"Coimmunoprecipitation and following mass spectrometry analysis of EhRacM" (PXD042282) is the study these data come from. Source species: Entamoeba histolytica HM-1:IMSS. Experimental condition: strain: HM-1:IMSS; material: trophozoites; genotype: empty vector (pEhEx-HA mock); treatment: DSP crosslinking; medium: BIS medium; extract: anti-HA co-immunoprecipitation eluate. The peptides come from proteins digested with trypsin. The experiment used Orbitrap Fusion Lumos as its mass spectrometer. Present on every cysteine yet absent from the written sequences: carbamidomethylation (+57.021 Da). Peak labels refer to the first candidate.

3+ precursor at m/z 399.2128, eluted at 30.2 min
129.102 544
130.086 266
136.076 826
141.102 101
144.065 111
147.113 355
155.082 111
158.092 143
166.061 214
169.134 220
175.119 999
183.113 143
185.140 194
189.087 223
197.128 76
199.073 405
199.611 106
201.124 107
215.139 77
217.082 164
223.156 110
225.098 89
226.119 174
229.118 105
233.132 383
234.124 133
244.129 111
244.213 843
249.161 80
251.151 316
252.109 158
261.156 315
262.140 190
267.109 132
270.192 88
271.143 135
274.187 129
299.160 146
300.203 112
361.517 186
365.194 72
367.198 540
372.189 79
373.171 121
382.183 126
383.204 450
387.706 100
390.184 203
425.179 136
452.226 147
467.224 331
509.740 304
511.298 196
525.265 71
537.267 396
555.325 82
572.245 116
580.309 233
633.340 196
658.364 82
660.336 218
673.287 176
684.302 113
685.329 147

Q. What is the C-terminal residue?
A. Residue: lysine (K).

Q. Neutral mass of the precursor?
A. Take the m/z, subtract 1.00728, multiply what remains by 3, and you get 1194.617 Da.

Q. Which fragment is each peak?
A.
* 147.113 = y1
* 261.156 = y2
* 199.611 = y3²⁺
* 511.298 = y4
* 658.364 = y5
* 361.517 = y9³⁺
* 251.151 = b2
* 467.224 = b4
* 685.329 = b6
* 525.265 = b9²⁺
* 129.102 = y1-H2O
* 130.086 = y1-NH3
* 244.129 = y2-NH3
* 223.156 = a2

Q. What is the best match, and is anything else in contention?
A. IHESAFLHNK, probability 99%